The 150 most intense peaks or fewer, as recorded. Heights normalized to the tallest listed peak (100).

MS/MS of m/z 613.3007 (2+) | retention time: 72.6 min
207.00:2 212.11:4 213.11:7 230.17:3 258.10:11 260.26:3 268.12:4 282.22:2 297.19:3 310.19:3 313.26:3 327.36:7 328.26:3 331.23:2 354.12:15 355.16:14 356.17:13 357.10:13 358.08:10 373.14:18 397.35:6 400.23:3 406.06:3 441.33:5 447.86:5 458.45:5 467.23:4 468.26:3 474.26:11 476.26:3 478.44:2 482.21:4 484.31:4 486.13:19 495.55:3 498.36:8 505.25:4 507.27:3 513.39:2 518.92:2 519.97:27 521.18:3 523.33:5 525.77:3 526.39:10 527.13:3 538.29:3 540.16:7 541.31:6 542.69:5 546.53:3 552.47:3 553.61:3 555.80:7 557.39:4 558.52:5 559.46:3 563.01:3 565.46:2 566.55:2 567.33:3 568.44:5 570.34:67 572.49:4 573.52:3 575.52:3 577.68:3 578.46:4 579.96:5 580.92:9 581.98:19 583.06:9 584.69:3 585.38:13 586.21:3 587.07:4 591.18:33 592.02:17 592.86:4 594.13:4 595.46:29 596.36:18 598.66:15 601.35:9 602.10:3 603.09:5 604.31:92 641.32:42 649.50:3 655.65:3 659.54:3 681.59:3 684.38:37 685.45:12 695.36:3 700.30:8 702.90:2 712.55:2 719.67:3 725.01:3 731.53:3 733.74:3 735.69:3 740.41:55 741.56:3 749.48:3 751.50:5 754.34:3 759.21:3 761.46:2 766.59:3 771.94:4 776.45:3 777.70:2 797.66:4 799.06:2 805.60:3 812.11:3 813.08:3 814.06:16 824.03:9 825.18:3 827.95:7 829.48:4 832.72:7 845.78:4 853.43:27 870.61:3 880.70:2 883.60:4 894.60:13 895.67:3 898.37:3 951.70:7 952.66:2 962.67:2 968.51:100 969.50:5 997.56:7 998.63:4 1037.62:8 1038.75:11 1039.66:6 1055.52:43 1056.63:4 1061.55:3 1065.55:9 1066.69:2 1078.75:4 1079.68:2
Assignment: [Carbamidomethyl]-ISDLVDESYK (leaning)
Ion assignments: 230.17 a2; 258.10 b2; 310.19 y2; 373.14 b3; 526.39 y4; 567.33 b5-H2O; 585.38 b5; 586.21 b5 iso1; 604.31 precursor-H2O^2+; 641.32 y5; 700.30 b6; 740.41 y6; 741.56 y6 iso1; 829.48 b7; 853.43 y7; 968.51 y8; 969.50 y8 iso1; 1055.52 y9; 1056.63 y9 iso1; 1061.55 b9-H2O

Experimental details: Material from Bacillus subtilis subsp. subtilis str. 168 was analysed. Sample details: strain: 168 trp+; material: cells; extract: Lys-C digest; method: LTQ Orbitrap Elite, CID. Fragmentation | CID. Fragment masses are of low resolution, good to about 0.5 m/z.